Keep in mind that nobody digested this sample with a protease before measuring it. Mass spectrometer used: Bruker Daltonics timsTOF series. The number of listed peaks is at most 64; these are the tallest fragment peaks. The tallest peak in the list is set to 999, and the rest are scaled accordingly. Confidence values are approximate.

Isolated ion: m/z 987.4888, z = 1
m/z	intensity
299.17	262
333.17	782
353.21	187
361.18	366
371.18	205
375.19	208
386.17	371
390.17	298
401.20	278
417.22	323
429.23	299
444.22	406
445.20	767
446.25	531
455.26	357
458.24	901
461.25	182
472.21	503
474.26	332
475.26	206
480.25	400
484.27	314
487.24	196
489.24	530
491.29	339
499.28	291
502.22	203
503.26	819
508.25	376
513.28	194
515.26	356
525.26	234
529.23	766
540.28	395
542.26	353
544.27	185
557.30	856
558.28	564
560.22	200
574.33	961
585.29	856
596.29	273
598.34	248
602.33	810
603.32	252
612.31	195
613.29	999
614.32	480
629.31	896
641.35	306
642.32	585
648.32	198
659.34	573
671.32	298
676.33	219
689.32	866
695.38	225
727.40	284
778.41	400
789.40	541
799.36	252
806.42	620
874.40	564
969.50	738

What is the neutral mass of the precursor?
With 1.00728 as the proton mass, (m/z − 1.00728) × 1 = 986.482 Da.

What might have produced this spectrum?
1. IGQFGVGFY, probability 99%

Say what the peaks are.
299.17 b3, 361.18 internal FGVG, 386.17 y3, 390.17 internal GQFG, 446.25 b4, 475.26 a5, 503.26 b5, 542.26 y5, 574.33 a6, 585.29 b6-NH3, 602.33 b6, 641.35 b7-H2O, 642.32 b7-NH3, 659.34 b7, 689.32 y6, 778.41 a8, 789.40 b8-NH3, 806.42 b8, 874.40 y8, 969.50 prec-H2O

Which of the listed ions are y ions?
y3, y5, y6 and y8.

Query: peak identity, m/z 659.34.
Peak at m/z 659.34, assigned b7: the first 7 residues (IGQFGVG), charge 1+.

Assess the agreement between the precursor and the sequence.
The mass error is -4.7 ppm, as the calculated m/z is 987.4934.

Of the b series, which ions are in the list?
b3, b4, b5, b6, b7 and b8.